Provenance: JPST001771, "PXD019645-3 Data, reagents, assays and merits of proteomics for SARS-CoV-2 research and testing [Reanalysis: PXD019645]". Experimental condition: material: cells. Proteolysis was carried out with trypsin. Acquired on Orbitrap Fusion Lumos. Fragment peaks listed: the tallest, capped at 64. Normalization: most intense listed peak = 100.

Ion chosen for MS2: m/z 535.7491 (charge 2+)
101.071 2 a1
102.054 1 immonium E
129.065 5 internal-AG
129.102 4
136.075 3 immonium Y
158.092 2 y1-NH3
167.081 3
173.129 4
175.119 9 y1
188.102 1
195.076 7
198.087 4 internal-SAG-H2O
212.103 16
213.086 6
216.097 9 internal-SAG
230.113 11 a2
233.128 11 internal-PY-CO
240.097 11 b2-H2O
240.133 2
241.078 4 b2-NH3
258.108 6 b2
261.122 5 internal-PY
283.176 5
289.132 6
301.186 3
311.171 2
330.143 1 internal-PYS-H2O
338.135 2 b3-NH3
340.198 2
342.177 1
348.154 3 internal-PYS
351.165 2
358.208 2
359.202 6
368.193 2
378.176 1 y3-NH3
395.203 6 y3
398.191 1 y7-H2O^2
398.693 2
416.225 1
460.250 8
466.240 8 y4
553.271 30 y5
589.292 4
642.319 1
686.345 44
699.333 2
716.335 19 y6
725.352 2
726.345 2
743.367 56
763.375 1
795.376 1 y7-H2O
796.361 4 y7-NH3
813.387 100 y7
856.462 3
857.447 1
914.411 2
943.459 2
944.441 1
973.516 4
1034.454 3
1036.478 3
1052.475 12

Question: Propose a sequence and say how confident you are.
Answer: QEPYSAGYR
Conf.: almost certain
Other possibilities: none found

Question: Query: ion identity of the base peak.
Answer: The ion y7 gives the peak at m/z 813.387; it corresponds to the last 7 residues (PYSAGYR), charge 1+.